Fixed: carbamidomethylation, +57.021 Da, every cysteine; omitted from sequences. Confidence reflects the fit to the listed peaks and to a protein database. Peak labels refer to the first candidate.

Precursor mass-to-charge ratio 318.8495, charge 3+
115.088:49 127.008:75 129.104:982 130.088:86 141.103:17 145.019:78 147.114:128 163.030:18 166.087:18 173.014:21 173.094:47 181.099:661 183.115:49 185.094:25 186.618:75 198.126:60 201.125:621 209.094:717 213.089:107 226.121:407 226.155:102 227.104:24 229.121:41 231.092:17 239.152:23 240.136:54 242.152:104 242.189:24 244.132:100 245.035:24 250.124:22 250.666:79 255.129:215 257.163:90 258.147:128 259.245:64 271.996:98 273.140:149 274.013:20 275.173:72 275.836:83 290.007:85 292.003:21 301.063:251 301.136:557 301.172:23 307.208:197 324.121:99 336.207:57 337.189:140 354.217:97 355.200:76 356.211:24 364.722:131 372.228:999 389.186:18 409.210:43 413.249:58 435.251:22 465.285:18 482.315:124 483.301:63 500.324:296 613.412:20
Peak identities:
y1 +K	147.114
y2 +Q	275.173
y3 +P	372.228
y3^2	186.618
y4 +K	500.324
y4^2	250.666
y5 +I	613.412
y5^2	307.208
y6^2 +D	364.722
y7^2 +P	413.249
y7^3	275.836
b2 +EP	227.104
y1-18	129.104
y1-17	130.088
y2-18	257.163
y2-17	258.147
y3-18	354.217
y3-17	355.200
y4-18	482.315
y4-17	483.301
y4-17^2	242.152
y6-17^2	356.211
b2-18	209.094
b3-18	324.121
Possible peptides: {"EPDIKPQK": 0.99}
PTMs: none
Monoisotopic mass: 953.5182 Da
Explained intensity: 52%
Bond coverage: 7 of 7
Protein's organism: Homo sapiens
Order not shown by the fragments: none

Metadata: Source species: Homo sapiens. The peptides come from proteins digested with trypsin. Acquired with HCD fragmentation.